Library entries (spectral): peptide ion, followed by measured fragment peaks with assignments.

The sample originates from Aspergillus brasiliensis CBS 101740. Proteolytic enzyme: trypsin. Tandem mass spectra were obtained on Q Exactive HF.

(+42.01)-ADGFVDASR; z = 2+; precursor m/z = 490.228
peak 70.066 I=25
peak 70.172 I=8
peak 72.081 I=27 "V immonium"
peak 84.081 I=18
peak 86.060 I=12 "a1+"
peak 86.097 I=100
peak 107.763 I=10
peak 114.055 I=25 "b1+"
peak 119.049 I=8
peak 120.081 I=52 "F immonium"
peak 129.102 I=18
peak 136.076 I=19
peak 147.113 I=9
peak 157.133 I=61
peak 159.076 I=12 "internal-AS"
peak 159.091 I=10
peak 175.119 I=26 "y1+"
peak 185.128 I=34
peak 214.099 I=11
peak 229.081 I=25 "b2+"
peak 286.103 I=32 "b3+"
peak 333.187 I=23 "y3+"
peak 448.212 I=27 "y4+"
peak 547.280 I=38 "y5+"
peak 598.429 I=9
peak 671.586 I=8
peak 729.396 I=10
peak 751.370 I=11 "y7+"
How sure: near certain

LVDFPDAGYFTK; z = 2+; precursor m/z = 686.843
peak 106.397 I=4
peak 107.737 I=4
peak 110.071 I=6
peak 120.081 I=22 "F immonium"
peak 121.628 I=5
peak 129.102 I=13 "y1-H2O+"
peak 130.065 I=5
peak 136.075 I=11 "Y immonium"
peak 147.112 I=6 "y1+"
peak 159.091 I=8
peak 175.118 I=7
peak 185.147 I=6
peak 185.165 I=100 "a2+"
peak 213.159 I=35 "b2+"
peak 235.108 I=14
peak 238.715 I=4
peak 248.160 I=7 "y2+"
peak 284.125 I=5 "internal-PDA"
peak 302.620 I=9
peak 328.186 I=54 "b3+"
peak 341.143 I=6 "internal-PDAG"
peak 361.027 I=5
peak 395.227 I=15 "y3+"
peak 418.214 I=4
peak 449.718 I=15 "y8++"
peak 476.211 I=11
peak 477.208 I=5
peak 504.208 I=10 "internal-PDAGY"
peak 558.296 I=7 "y4+"
peak 615.312 I=8 "y5+"
peak 623.283 I=10
peak 651.278 I=5 "internal-PDAGYF"
peak 754.385 I=7
peak 783.325 I=4
peak 801.374 I=11 "y7+"
peak 898.428 I=65 "y8+"
peak 901.461 I=7
peak 1045.492 I=17 "y9+"
peak 1117.228 I=5
peak 1160.521 I=26 "y10+"
How sure: near certain